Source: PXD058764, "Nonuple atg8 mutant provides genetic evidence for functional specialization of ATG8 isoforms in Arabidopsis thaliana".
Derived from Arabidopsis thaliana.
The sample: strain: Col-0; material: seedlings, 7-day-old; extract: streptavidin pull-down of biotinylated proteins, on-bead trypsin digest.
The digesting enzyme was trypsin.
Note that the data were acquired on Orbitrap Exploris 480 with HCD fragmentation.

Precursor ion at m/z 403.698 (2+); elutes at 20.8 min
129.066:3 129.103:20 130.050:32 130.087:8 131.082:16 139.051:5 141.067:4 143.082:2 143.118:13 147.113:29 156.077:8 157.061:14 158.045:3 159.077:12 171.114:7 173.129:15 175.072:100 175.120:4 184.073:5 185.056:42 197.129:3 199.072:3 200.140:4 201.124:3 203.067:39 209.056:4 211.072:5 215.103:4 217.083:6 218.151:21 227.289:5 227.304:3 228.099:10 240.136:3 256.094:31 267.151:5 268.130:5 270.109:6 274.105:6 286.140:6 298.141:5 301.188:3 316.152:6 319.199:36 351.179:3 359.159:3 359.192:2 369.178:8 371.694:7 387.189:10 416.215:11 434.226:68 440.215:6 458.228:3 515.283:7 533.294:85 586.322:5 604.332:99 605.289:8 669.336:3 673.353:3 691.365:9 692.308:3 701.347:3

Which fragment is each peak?
147.113 is y1; 218.151 is y2; 319.199 is y3; 434.226 is y4; 533.294 is y5; 267.151 is y5++; 604.332 is y6; 691.365 is y7; 203.067 is b2; 274.105 is b3; 129.103 is y1-H2O; 130.087 is y1-NH3; 200.140 is y2-H2O; 201.124 is y2-NH3; 301.188 is y3-H2O; 416.215 is y4-H2O; 515.283 is y5-H2O; 586.322 is y6-H2O; 673.353 is y7-H2O; 185.056 is b2-H2O; 256.094 is b3-H2O; 175.072 is a2; 131.082 is int SA-CO; 141.067 is int SA-H2O; 143.118 is int AV-CO; 159.077 is int SA; 171.114 is int AV; 199.072 is int DT-H2O; 215.103 is int VD; 217.083 is int DT; 286.140 is int AVD; 298.141 is int VDT-H2O; 316.152 is int VDT; 387.189 is int AVDT

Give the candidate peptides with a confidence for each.
- DSAVDTAK: 99%

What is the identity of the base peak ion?
The ion at m/z 175.072 is a2, corresponding to the first 2 residues (DS), charge 1+, minus CO.

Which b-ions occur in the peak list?
b2 and b3.